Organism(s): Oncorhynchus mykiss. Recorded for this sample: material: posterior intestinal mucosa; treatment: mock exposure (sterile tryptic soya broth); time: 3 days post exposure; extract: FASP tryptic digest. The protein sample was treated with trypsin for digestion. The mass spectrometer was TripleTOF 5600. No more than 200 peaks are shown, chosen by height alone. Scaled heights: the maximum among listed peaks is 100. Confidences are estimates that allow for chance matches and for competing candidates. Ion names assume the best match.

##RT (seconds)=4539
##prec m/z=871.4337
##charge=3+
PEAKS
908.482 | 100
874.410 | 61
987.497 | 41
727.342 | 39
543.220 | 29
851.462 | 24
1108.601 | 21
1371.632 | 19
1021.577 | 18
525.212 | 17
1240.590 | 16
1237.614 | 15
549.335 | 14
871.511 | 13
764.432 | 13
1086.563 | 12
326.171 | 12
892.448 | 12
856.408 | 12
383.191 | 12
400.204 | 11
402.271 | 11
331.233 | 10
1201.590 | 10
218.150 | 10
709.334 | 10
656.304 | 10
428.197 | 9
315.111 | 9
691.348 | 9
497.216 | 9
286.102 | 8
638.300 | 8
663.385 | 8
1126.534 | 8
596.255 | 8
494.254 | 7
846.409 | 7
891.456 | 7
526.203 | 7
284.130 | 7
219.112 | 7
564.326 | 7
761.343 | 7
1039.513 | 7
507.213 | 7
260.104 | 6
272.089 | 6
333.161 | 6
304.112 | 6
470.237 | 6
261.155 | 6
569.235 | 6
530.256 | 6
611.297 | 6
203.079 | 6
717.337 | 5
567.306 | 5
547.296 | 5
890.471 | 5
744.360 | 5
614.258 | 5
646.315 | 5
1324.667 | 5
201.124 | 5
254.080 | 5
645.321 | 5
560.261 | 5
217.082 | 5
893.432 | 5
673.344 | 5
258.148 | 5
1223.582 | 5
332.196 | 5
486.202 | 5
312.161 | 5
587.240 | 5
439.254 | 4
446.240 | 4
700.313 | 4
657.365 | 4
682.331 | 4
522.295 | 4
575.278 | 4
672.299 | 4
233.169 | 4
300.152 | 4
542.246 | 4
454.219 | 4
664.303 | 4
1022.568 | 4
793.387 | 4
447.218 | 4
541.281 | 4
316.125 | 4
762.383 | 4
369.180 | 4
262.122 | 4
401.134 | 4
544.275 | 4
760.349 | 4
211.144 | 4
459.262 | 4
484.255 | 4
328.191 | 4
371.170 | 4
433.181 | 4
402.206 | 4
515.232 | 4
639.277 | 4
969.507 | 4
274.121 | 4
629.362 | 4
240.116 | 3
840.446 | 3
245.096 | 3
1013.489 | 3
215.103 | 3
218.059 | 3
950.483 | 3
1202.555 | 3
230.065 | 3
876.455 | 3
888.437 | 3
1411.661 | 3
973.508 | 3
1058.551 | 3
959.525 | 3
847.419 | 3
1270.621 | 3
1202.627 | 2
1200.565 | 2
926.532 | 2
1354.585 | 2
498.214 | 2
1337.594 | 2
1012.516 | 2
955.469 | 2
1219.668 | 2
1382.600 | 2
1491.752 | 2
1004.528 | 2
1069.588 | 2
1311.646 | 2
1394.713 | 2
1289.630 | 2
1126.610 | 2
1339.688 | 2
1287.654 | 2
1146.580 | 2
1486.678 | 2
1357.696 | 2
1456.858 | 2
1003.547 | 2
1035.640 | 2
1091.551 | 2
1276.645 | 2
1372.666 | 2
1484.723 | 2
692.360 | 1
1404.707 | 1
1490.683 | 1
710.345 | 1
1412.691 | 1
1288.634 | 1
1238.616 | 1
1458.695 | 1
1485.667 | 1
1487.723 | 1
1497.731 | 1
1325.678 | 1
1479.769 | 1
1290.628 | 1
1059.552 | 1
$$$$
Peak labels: y2 +AK at 218.150 | y3 +L at 331.233 | y4 +A at 402.271 | y5 +F at 549.335 | y6 +N at 663.385 | y6(2+) at 332.196 | y7 +T at 764.432 | y8 +S at 851.462 | y9 +G at 908.482 | y10 +I at 1021.577 | y11 +S at 1108.601 | y13 +SE at 1324.667 | b2 +C(+57.02)G at 218.059 | b3 +P at 315.111 | b4 +L at 428.197 | b5 +D at 543.220 | b6 +L at 656.304 | b7 +A at 727.342 | b8 +F at 874.410 | b9 +I at 987.497 | b10 +V at 1086.563 | b11 +D at 1201.590 | b12 +S at 1288.634 | y2-NH3 at 201.124 | y9-H2O at 890.471 | y9-NH3 at 891.456 | y10-H2O at 1003.547 | y10-NH3 at 1004.528 | b5-H2O at 525.212 | b6-H2O at 638.300 | b7-H2O at 709.334 | b8-H2O at 856.408 | b12-H2O at 1270.621 | b14-H2O at 1486.678 | a4 at 400.204 | int PL at 211.144 | int VD at 215.103 | int SE at 217.082 | int AF at 219.112 | int SSE-H2O at 286.102 | int SSE at 304.112 | int PLD at 326.171 | int GPLD at 383.191 | int PLDL at 439.254 | int NFAL at 446.240 | y13 iso1 at 1325.678
Proposed peptides:
1. C(+57.02)GPLDLAFIVDSSESIGSTNFALAK, 99%
Mods: carbamidomethylation on C1 | Calculated mass: 2611.2840 Da | Mass error: -1.8 ppm | Bonds covered: 21 of 24 | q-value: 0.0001 | Observed mass: 2611.279 Da | Stretches of unproven order: C1-G2, S13-E14, A24-K25